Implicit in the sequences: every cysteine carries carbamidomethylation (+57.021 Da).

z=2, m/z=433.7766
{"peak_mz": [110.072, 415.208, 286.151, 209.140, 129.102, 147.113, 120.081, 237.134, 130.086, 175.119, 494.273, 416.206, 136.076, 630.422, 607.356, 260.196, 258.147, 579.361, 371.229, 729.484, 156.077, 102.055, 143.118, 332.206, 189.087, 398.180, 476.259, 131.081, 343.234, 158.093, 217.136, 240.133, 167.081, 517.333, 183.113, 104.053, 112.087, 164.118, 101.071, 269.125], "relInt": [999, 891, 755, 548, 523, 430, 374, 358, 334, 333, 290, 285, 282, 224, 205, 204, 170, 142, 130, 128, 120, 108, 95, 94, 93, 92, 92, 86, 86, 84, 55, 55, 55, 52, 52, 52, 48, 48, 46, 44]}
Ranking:
1) HVISGILK (99%)
Mods: none; Elemental formula: C40H71N11O10; Calculated mass: 865.5385 Da; Mass error: +0.1 ppm; Share of listed intensity explained: 52%; Bond coverage: 6 of 7; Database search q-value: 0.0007; Neutral mass: 865.539 Da; Order not fixed by the main ion series: S4-G5
Explained peaks:
110.07: immonium H
129.10: y1-H2O
130.09: y1-NH3
147.11: y1
209.14: a2
237.13: b2
260.20: y2
332.21: b3-H2O
371.23: internal-ISGI
476.26: b5-H2O
494.27: b5
517.33: y5
579.36: a6
607.36: b6
630.42: y6
729.48: y7

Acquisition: Enzyme: trypsin. The mass spectrometer was Q Exactive.